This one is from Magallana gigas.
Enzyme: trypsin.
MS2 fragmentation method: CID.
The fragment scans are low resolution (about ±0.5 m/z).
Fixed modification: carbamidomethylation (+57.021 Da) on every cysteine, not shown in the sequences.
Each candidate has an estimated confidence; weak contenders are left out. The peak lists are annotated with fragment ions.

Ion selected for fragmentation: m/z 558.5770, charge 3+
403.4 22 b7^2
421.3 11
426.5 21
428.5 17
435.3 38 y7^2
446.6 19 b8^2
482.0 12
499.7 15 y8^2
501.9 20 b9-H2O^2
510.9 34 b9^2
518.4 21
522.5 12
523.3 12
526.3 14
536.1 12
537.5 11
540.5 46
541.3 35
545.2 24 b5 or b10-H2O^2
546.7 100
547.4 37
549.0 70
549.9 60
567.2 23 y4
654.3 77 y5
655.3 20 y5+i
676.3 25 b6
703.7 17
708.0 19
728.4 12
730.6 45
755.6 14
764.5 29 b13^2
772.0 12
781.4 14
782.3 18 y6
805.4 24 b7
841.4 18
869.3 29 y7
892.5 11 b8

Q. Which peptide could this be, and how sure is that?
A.
- IKDTSMESQSCMEK - high

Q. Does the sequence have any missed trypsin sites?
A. The sequence shows 1: after K2.

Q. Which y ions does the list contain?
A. y4, y5, y6, y7 and y8.

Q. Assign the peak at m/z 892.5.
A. What appears at m/z 892.5 is b8, namely the first 8 residues (IKDTSMES), charge 1+.

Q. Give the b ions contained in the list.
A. b6, b7, b8, b9 and b13.